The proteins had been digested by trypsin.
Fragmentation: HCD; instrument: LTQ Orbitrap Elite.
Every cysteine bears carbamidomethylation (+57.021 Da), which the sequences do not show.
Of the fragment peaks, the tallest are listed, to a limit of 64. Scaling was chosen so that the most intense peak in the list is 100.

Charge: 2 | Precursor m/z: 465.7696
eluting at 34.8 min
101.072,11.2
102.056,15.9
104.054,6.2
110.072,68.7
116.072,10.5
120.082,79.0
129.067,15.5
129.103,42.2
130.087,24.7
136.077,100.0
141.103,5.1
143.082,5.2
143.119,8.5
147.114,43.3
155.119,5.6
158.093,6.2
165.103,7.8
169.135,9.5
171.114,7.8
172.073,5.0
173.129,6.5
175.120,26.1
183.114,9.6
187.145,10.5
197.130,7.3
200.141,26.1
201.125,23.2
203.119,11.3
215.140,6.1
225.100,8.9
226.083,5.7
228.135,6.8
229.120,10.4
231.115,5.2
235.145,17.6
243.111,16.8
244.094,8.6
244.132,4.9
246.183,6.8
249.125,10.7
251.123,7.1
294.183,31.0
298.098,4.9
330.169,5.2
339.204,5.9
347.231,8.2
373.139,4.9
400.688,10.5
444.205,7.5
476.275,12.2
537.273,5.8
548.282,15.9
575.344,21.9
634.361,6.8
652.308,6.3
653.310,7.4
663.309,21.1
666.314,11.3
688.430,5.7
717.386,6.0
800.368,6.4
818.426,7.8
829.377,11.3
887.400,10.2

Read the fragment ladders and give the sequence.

The precursor m/z of 465.7696 at charge 2+ translates to a neutral mass of 929.525 Da.

Take water plus a proton (19.018) as the start and read the y series from the C-terminus:
y1 147.114: +128.096 = K
y2 246.183: +99.069 = V
y3 347.231: +101.048 = T
y4 476.275: +129.044 = E
y5 575.344: +99.069 = V
y6 688.430: +113.086 = L/I
From the last y ion to the whole peptide (MH+): 242.10 = possibly N + Q

The b-ion series, read from the N-terminus, with a start of 1.007 (one proton):
b 129.067: +128.060 = possibly Q, or A + G
b 243.111: +114.044 = N

These singly charged ions give only part of the sequence: <gap 128.060>NLVETVK. L = Leu or Ile.

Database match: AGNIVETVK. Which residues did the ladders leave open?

AG accounts for the 128.060 gap (calc. 128.059).
Its calculated mass is 929.518 Da, and the precursor gives 929.525.

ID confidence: 99%
Matched peaks:
- 147.114: y1
- 246.183: y2
- 347.231: y3
- 476.275: y4
- 575.344: y5
- 688.430: y6
- 129.067: b2
- 243.111: b3
- 129.103: y1-H2O
- 130.087: y1-NH3
- 225.100: b3-H2O
- 226.083: b3-NH3
- 101.072: a2
- 102.056: Imm-E
Apparently also in the isolation window: VEFMSHDASNTR, 3+, precursor 465.21. Ions: y1 175.120, b2 229.120, y5 548.282, y6 663.309, y7 800.368, y8 887.400